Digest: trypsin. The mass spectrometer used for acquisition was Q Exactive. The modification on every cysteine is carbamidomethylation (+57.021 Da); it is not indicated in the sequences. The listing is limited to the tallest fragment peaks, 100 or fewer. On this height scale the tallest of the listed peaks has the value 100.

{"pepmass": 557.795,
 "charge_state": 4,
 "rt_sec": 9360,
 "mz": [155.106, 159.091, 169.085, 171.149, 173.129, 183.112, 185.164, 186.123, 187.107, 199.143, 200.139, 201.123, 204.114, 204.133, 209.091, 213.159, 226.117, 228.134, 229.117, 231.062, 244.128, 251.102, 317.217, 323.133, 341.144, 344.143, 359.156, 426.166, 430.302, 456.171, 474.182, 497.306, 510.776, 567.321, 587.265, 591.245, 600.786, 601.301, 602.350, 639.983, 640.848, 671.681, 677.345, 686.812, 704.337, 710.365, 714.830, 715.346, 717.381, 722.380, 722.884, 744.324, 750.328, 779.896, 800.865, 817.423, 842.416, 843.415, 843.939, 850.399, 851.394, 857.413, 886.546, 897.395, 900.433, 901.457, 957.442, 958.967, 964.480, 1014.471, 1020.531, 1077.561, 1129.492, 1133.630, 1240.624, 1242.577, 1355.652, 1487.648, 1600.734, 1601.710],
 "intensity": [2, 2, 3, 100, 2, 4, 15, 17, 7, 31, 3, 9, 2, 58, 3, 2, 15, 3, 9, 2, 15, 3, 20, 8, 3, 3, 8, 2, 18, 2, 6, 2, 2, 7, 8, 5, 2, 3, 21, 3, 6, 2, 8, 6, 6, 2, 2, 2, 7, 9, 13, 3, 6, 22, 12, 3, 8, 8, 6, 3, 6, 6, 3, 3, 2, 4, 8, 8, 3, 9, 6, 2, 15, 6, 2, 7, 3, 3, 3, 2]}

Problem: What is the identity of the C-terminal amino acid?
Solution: Lysine (K).

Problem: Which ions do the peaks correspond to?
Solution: 204.13 y2, 317.22 y3, 430.30 y4, 602.35 y6, 717.38 y7, 1020.53 y9, 510.78 y9++, 1133.63 y10, 567.32 y10++, 640.85 y11++, 722.38 y12++, 779.90 y13++, 843.94 y14++, 901.46 y15++, 601.30 y15+++, 958.97 y16++, 677.35 y17+++, 710.37 y18+++, 199.14 b2, 842.42 b14++, 186.12 y2-H2O, 187.11 y2-NH3, 171.15 a2, 185.16 VL-CO internal, 201.12 LD-CO internal, 213.16 VL internal, 229.12 LD internal, 231.06 DD internal, 244.13 DK internal, 344.14 LDD internal, 359.16 DDK internal, 426.17 DYF internal, 474.18 DDKD internal, 722.88 y12++ isotope

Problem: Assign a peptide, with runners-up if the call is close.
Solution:
* VVLDDKDYFLFRDGDILGK (prob. 99%)

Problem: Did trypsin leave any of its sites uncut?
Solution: It contains 2, located after K6 and R12.

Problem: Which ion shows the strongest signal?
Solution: The ion at m/z 171.149 is a2, corresponding to the first 2 residues (VV), charge 1+, minus CO.

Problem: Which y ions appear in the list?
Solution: y2, y3, y4, y6, y7, y9, y10, y11, y12, y13, y14, y15, y16, y17 and y18.

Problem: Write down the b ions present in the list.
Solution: b2 and b14.